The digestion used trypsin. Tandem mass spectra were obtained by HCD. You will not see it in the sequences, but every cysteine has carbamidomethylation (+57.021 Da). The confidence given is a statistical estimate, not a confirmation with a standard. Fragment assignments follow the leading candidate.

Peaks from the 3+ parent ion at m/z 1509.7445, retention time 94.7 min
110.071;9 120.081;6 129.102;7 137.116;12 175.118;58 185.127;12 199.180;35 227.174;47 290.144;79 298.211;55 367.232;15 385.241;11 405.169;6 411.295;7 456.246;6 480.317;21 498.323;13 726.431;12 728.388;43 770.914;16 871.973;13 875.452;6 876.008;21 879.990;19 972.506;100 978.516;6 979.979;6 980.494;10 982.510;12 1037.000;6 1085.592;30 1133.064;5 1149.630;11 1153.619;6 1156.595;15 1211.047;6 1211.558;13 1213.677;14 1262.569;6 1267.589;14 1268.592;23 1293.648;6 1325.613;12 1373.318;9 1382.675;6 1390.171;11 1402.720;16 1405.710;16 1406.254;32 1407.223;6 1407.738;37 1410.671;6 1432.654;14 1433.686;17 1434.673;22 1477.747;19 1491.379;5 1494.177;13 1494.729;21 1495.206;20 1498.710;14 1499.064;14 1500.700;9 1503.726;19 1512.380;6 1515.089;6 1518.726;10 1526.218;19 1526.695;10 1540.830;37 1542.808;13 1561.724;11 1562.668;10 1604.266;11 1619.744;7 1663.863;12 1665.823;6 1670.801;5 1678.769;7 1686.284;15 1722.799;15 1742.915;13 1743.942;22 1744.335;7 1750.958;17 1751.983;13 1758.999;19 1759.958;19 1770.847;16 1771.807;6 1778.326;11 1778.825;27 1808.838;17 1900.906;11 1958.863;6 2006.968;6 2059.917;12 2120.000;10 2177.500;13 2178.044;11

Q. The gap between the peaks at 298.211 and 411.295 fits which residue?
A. The residue matching the gap of 113.084 is leucine or isoleucine (L/I), residue mass 113.084.

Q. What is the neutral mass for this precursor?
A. 4526.212 Da. Working: subtract the proton mass 1.00728 from the m/z, then multiply by 3.

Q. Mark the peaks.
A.
  175.118 y1+ +R
  290.144 y2+ +D
  405.169 y3+ +D
  728.388 y6+ +PII
  875.452 y7+ +F
  972.506 y8+ +P
  1085.592 y9+ +L
  1213.677 y10+ +K
  1540.830 y13+ +PTE
  770.914 y13++
  979.979 y16++ +CEE
  1037.000 y17++ +N
  1211.047 y20++ +NAY
  1267.589 y21++ +I
  1432.654 y24++ +SKD
  1686.284 y28++
  1410.671 y36+++
  227.174 b2+ +LI
  298.211 b3+ +A
  411.295 b4+ +L
  498.323 b5+ +S
  726.431 b7+ +ID
  1156.595 b11+
  1293.648 b12+ +H
  1663.863 b15+ +LAW
  1494.177 b26++
  1778.326 b31++
  2006.968 y34-NH3++
  480.317 b5-H2O+
  199.180 a2+
  1503.726 parent-H2O+++
  185.127 int IA
  385.241 int IALS
  110.071 imm(H)
  120.081 imm(F)
  1211.558 y20++ isotope
  1778.825 b31++ isotope

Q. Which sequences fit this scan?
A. LIALSIDSVEDHLAWSKDINAYNCEEPTEKLPFPIIDDR
Conf.: very strong